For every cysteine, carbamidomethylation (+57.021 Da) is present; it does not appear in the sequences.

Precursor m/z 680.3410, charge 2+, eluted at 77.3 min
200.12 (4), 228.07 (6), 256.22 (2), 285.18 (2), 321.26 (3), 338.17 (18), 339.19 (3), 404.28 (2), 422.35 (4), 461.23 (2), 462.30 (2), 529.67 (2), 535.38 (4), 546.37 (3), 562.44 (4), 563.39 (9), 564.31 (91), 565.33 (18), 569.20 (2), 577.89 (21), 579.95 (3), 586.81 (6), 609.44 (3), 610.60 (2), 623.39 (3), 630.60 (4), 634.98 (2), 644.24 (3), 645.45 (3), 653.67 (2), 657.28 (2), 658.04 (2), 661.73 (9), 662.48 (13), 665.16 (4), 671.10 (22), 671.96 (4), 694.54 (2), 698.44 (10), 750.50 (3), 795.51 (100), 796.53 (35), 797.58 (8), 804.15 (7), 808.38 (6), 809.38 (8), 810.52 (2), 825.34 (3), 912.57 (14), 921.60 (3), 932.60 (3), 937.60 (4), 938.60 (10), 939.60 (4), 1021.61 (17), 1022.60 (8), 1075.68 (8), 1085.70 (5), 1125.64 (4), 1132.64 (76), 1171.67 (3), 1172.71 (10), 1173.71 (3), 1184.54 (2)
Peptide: NIGYDVYLTSSK
Match probability: 0.99
PTMs: none
Explained intensity: 30%
Backbone bonds with an ion: 7 of 11
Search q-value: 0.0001
Species: Bacillus subtilis
Precursor neutral mass: 1358.667 Da
Identified fragments: 1132.64 [y10] | 1021.61 [b9-H2O] | 912.57 [y8] | 662.48 [b6] | 698.44 [y6] | 938.60 [b8] | 563.39 [b5] | 797.58 [y7] | 1075.68 [y9] | 808.38 [b7-NH3] | 422.35 [y4] | 939.60 [b8 iso1] | 645.45 [b6-NH3] | 921.60 [b8-NH3] | 321.26 [y3] | 546.37 [b5-NH3] | 285.18 [b3] | 404.28 [y4-H2O]

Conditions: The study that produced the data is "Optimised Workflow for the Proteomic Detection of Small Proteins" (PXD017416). Sample from Bacillus subtilis subsp. subtilis str. 168. Experimental condition: strain: 168 trp+; material: cells; extract: trypsin digest; method: LTQ Orbitrap Elite, CID. Protease for the digest: trypsin. Fragmentation: CID. Low-resolution MS/MS; allow 0.5 m/z on fragment masses.